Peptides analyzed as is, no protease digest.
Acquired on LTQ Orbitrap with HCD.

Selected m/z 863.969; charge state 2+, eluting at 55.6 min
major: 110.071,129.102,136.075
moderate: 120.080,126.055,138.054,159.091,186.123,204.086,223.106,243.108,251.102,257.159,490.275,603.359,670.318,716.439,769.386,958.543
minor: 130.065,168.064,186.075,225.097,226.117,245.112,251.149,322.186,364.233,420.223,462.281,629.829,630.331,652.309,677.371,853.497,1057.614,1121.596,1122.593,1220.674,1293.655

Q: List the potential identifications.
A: SYAGKYVPAIAHLIHS (prob. 0.99)

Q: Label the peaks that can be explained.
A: imm H 110.071 | imm Y 136.075 | int(GK) 186.123 | a(2) 223.106 | y(2)-H2O 225.097 | y(2) 243.108 | b(2) 251.102 | int(HL) 251.149 | int(AGK) 257.159 | int(IAH) 322.186 | int(HLI) 364.233 | int(YAGK) 420.223 | int(PAIAH) 490.275 | int(PAIAHL) 603.359 | b(12) 2+ 629.829 | b(12) 2+ isotope 630.331 | b(6)-H2O 652.309 | b(6) 670.318 | y(6) 677.371 | b(7) 769.386 | y(9) 958.543 | y(10) 1057.614 | b(11) 1121.596 | y(11) 1220.674